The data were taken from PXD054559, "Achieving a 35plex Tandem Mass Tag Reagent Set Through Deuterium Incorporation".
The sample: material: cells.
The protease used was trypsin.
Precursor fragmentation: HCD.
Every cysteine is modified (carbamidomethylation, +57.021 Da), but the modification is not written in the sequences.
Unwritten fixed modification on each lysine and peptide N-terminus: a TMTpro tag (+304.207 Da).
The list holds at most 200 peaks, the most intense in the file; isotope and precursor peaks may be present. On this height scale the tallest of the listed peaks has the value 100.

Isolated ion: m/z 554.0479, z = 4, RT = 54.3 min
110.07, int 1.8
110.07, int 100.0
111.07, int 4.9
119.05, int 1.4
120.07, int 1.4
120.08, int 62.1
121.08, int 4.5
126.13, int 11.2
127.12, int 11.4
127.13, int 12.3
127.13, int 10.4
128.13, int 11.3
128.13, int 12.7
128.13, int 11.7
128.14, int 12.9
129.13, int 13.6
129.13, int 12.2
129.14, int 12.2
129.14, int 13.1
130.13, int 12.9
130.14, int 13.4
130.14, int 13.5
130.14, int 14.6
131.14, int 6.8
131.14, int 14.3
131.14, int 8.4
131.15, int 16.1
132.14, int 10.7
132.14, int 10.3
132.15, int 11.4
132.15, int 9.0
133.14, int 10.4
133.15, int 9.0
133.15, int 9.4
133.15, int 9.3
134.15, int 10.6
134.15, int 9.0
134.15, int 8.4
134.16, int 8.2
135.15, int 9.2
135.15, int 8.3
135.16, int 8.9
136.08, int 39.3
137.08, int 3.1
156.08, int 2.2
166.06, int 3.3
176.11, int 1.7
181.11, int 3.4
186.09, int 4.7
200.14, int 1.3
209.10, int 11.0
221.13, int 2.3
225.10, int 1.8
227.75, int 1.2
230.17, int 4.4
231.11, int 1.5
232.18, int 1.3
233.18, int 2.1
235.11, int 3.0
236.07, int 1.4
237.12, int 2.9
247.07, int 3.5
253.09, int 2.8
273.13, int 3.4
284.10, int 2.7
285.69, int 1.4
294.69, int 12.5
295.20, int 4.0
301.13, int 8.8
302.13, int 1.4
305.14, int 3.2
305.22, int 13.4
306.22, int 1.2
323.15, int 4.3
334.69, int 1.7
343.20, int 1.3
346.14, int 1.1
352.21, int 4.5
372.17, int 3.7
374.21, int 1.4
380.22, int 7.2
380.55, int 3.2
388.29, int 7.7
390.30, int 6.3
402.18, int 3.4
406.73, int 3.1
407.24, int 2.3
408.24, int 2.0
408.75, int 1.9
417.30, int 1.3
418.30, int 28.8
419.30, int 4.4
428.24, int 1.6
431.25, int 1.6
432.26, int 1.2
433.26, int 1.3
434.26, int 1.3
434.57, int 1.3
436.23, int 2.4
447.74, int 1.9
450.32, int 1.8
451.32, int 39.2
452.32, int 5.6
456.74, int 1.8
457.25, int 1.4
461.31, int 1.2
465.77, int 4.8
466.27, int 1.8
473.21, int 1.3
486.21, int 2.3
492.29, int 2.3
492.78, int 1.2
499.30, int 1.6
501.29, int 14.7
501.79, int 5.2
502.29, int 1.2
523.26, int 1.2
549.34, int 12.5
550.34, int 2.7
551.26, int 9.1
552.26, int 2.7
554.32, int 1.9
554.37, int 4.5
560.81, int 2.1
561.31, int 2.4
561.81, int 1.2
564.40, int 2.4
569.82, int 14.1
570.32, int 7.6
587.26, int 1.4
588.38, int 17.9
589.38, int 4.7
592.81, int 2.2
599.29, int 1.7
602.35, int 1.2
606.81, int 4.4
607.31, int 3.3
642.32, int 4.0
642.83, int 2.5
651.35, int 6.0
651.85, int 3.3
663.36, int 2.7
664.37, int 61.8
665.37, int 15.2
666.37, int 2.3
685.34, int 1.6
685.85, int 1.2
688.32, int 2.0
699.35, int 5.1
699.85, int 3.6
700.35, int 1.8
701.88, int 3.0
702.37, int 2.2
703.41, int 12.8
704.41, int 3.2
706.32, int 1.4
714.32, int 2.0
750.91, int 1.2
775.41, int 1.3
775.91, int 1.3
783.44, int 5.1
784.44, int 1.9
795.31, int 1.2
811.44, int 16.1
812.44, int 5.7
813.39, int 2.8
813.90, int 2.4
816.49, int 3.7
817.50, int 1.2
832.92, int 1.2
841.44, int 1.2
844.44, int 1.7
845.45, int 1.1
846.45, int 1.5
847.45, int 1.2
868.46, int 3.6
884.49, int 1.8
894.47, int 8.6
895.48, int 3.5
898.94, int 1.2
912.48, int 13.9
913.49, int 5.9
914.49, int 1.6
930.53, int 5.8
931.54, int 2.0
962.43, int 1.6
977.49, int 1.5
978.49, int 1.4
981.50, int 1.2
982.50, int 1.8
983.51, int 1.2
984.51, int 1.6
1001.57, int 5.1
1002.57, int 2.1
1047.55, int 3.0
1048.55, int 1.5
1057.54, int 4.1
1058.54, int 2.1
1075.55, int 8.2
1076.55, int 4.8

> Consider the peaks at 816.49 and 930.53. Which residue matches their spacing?
Between the peaks lies a gap of 114.04, matching asparagine (N), for which the residue mass is 114.04.

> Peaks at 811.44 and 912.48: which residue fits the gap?
Gap 101.04: threonine (T), residue mass 101.05.

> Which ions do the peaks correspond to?
451.32 = y1; 588.38 = y2; 294.69 = y2(2+); 703.41 = y3; 352.21 = y3(2+); 816.49 = y4; 408.75 = y4(2+); 930.53 = y5; 465.77 = y5(2+); 1001.57 = y6; 501.29 = y6(2+); 569.82 = y7(2+); 380.22 = y7(3+); 651.35 = y8(2+); 434.57 = y8(3+); 701.88 = y9(2+); 775.41 = y10(2+); 832.92 = y11(2+); 599.29 = y12(3+); 418.30 = b1; 549.34 = b2; 664.37 = b3; 811.44 = b4; 912.48 = b5; 1075.55 = b6; 606.81 = b7(2+); 642.32 = b8(2+); 699.35 = b9(2+); 343.20 = y3-H2O(2+); 457.25 = y5-NH3(2+); 492.29 = y6-H2O(2+); 492.78 = y6-NH3(2+); 560.81 = y7-H2O(2+); 561.31 = y7-NH3(2+); 894.47 = b5-H2O; 1057.54 = b6-H2O; 390.30 = a1; 783.44 = a4; 884.49 = a5; 1047.55 = a6; 181.11 = HA-CO internal; 186.09 = AN internal; 209.10 = HA internal; 225.10 = DH-CO internal; 247.07 = MD internal; 253.09 = DH internal; 273.13 = YH-CO internal; 301.13 = YH internal; 323.15 = HAN internal; 372.17 = YHA internal; 402.18 = TYH internal; 436.23 = HANI internal; 473.21 = TYHA internal; 486.21 = YHAN internal; 110.07 = imm. H; 120.08 = imm. F; 136.08 = imm. Y; 305.22 = cleaved tag; 126.13 = tag reporter; 127.12 = tag reporter; 127.13 = tag reporter; 127.13 = tag reporter; 128.13 = tag reporter; 128.13 = tag reporter; 128.13 = tag reporter; 128.14 = tag reporter; 129.13 = tag reporter; 129.13 = tag reporter; 129.14 = tag reporter; 129.14 = tag reporter; 130.13 = tag reporter; 130.14 = tag reporter; 130.14 = tag reporter; 130.14 = tag reporter; 131.14 = tag reporter; 131.14 = tag reporter; 131.14 = tag reporter; 131.15 = tag reporter; 132.14 = tag reporter; 132.14 = tag reporter; 132.15 = tag reporter; 132.15 = tag reporter; 133.14 = tag reporter; 133.15 = tag reporter; 133.15 = tag reporter; 133.15 = tag reporter; 134.15 = tag reporter; 134.15 = tag reporter; 134.15 = tag reporter; 134.16 = tag reporter; 135.15 = tag reporter; 135.15 = tag reporter; 135.16 = tag reporter; 111.07 = imm. H isotope; 121.08 = imm. F isotope; 137.08 = imm. Y isotope; 295.20 = y2(2+) isotope; 302.13 = YH internal isotope; 306.22 = cleaved tag isotope; 380.55 = y7(3+) isotope; 419.30 = b1 isotope; 452.32 = y1 isotope; 466.27 = y5(2+) isotope; 501.79 = y6(2+) isotope; 502.29 = y6(2+) 2nd isotope; 550.34 = b2 isotope; 561.81 = y7-NH3(2+) isotope; 570.32 = y7(2+) isotope; 589.38 = y2 isotope; 607.31 = b7(2+) isotope; 642.83 = b8(2+) isotope; 651.85 = y8(2+) isotope; 665.37 = b3 isotope; 666.37 = b3 2nd isotope; 699.85 = b9(2+) isotope; 700.35 = b9(2+) 2nd isotope; 702.37 = y9(2+) isotope; 704.41 = y3 isotope; 775.91 = y10(2+) isotope; 784.44 = a4 isotope; 812.44 = b4 isotope; 817.50 = y4 isotope; 895.48 = b5-H2O isotope; 913.49 = b5 isotope; 914.49 = b5 2nd isotope; 931.54 = y5 isotope; 1002.57 = y6 isotope; 1048.55 = a6 isotope; 1058.54 = b6-H2O isotope; 1076.55 = b6 isotope

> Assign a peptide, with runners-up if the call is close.
1. LMDFTYHANIDHK - 0.99

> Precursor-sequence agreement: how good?
From the calculated m/z, 554.0472, an error of +1.3 ppm follows.